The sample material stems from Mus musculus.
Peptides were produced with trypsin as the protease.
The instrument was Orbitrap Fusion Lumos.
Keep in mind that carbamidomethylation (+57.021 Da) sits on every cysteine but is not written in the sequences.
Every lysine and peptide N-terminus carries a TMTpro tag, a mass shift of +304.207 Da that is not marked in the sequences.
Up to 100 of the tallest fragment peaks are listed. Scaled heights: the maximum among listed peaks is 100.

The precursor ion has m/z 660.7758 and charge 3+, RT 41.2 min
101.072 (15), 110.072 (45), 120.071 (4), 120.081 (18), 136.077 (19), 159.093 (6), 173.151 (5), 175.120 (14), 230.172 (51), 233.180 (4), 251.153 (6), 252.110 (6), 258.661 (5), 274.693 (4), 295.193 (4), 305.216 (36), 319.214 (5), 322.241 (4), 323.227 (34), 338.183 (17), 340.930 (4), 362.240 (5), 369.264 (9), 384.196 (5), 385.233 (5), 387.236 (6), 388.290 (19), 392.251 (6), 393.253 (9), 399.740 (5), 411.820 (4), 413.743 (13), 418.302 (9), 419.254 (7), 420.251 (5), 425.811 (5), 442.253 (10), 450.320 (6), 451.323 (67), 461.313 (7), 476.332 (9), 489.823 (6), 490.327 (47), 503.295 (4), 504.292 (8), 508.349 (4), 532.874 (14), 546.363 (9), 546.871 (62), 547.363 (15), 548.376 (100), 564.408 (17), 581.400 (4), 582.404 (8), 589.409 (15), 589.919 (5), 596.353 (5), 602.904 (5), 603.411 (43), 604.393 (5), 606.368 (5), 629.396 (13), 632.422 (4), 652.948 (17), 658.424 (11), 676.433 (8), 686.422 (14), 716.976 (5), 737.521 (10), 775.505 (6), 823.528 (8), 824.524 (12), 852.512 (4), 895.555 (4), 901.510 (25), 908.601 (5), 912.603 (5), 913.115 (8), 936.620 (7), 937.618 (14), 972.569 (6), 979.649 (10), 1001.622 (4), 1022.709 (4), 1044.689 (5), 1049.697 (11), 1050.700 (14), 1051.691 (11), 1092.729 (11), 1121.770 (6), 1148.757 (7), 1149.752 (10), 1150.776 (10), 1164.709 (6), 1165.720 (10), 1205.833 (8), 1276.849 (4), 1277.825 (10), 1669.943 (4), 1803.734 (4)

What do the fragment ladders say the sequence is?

The precursor is at m/z 660.7758, its charge is 3+, and its neutral mass is 1979.306 Da.

The y series goes from the C-terminus, and its starting value is water plus a proton (19.018):
y1 451.323: +432.305 = K(+304.21)
y2 548.376: +97.053 = P
y3 676.433: +128.057 = Q
y4 775.505: +99.072 = V
From the end of the y ladder to the whole peptide (MH+): 1204.81 = a gap that this step does not resolve

b series (read from the N-terminus; start 1.007, a proton):
b1 737.521: +736.514 = K(+304.21) with the terminal +304.21
b3 979.649: +242.128 = possibly E + L/I (order not shown)
b4 1092.729: +113.080 = L/I

Between the cleavages of b 1092.729 and y 775.505, by the precursor mass: 113.09 = L/I

Putting the steps together: K[242.128 Da]LLVQPK. This is not a full sequence. L = Leu or Ile.

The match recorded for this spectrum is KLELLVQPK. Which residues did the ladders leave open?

242.128: LE, 242.127 by calculation
Total: 1979.296 Da calculated, 1979.306 Da from the precursor.

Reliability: 99%
Peaks accounted for:
451.323  y1 +K
548.376  y2 +P
274.693  y2^2
676.433  y3 +Q
775.505  y4 +V
737.521  b1 +K
369.264  b1^2
425.811  b2^2 +L
979.649  b3 +E
490.327  b3^2
1092.729  b4 +L
546.871  b4^2
603.411  b5^2 +L
652.948  b6^2 +V
716.976  b7^2 +Q
658.424  y3-H2O
101.072  Imm-Q
305.216  intact tag